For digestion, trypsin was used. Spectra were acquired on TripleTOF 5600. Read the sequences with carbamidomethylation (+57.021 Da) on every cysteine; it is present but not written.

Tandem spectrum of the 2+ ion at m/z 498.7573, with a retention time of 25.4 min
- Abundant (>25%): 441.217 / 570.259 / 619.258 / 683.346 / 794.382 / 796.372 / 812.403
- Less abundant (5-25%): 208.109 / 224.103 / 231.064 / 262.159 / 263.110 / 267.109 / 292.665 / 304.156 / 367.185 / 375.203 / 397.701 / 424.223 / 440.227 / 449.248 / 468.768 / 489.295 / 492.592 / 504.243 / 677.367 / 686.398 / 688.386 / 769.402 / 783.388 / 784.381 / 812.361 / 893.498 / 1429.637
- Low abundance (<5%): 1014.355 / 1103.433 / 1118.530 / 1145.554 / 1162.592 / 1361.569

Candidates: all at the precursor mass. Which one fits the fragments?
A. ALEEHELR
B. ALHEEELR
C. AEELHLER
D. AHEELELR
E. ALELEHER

E. Matching the b and y ions to the spectrum gives 2 for A, 1 for B, 1 for C, 0 for D and 5 for E.

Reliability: 99%
Fragment matches: 304.156 y2, 397.701 y6-H2O(2+), 441.217 y3, 570.259 y4, 683.346 y5, 794.382 y6-H2O, 812.403 y6